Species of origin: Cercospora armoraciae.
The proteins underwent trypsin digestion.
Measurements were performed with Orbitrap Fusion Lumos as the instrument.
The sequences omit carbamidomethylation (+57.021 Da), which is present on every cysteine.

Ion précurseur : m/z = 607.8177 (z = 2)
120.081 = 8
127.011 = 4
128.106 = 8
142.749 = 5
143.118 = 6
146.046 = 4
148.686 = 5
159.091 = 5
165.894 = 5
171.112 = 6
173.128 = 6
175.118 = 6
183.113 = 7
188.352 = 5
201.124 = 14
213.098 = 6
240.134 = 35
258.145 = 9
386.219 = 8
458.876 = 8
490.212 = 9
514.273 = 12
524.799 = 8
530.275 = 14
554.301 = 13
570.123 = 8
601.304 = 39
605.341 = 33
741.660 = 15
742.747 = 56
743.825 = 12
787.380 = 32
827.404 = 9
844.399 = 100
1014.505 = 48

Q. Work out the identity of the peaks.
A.
y1	175.12
y4	386.22
y5	514.27
y6	601.30
y7	787.38
y8	844.40
y10	1014.51
b2	201.12
b3	258.15
b2-H2O	183.11
b3-H2O	240.13
a2	173.13
int(GL-CO)	143.12
int(GL)	171.11
W immonium	159.09

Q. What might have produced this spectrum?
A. VTGLGWSQGGPR
ID confidence: near certain

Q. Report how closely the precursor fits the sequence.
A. +0.4 ppm, based on a calculated m/z of 607.8175.